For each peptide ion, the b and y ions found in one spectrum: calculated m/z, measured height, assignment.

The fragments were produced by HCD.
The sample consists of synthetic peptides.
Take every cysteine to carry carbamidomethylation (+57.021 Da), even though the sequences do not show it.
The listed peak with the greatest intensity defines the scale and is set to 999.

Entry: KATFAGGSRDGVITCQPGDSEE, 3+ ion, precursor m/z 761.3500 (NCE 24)
148.060	60	y1
277.103	20	y2
364.135	20	y3
574.296	40	b12²⁺
630.838	90	b13²⁺
633.236	200	y6
681.362	40	b14²⁺
761.378	999	b15²⁺
825.407	320	b16²⁺
902.444	20	b18²⁺
959.957	70	b19²⁺
1003.473	40	b20²⁺
1067.995	50	b21²⁺

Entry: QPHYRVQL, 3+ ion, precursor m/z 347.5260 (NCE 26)
132.102	999	y1
391.209	762	b6²⁺
408.230	421	y6²⁺
455.238	184	b7²⁺
456.756	237	y7²⁺
515.330	237	y4
678.393	657	y5
815.452	263	y6

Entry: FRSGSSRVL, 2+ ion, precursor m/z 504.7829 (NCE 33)
132.102	90	y1
231.170	70	y2
304.177	150	b2
389.701	619	b7²⁺
391.209	40	b3
431.249	90	y8²⁺
439.236	120	b8²⁺
474.303	40	y4
535.262	70	b5
561.336	40	y5
618.357	180	y6
622.294	60	b6
705.389	999	y7

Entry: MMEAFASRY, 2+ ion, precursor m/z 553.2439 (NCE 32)
182.081	40	y1
263.088	230	b2
322.164	20	y5²⁺
338.182	20	y2
392.131	140	b3
425.214	130	y3
463.168	30	b4
487.724	10	y8²⁺
496.251	290	y4
643.320	440	y5
714.357	579	y6
843.400	999	y7
974.440	270	y8

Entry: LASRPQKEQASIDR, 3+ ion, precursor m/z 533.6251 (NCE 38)
175.119	879	y1
185.128	140	b2
290.146	80	y2
428.262	130	b4
455.759	90	b8²⁺
490.262	360	y4
561.299	410	y5
586.307	110	y10²⁺
689.358	380	y6
707.873	849	y12²⁺
743.392	999	y13²⁺
781.468	130	b7
818.400	290	y7
1171.607	160	y10

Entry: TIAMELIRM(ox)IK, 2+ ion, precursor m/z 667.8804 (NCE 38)
147.113	333	y1
215.139	999	b2
260.197	98	y2
286.176	548	b3
459.776	59	y7²⁺
525.296	98	y8²⁺
560.815	196	y9²⁺
563.333	118	y4
676.417	118	y5
789.502	157	y6
918.544	313	y7
928.528	333	b8
1049.585	196	y8
1120.622	431	y9

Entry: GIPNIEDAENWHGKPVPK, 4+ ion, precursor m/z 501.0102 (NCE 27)
147.113	30	y1
171.113	150	b2
244.166	190	y2
381.735	70	y7²⁺
397.880	20	y10³⁺
421.560	30	y11³⁺
440.287	50	y4
474.774	50	y8²⁺
495.293	30	b5
531.796	200	y9²⁺
596.317	170	y10²⁺
610.976	999	y16³⁺
625.403	50	y6
631.836	140	y11²⁺
689.349	250	y12²⁺
753.870	220	y13²⁺
762.462	20	y7
810.399	160	b8
867.434	140	y15²⁺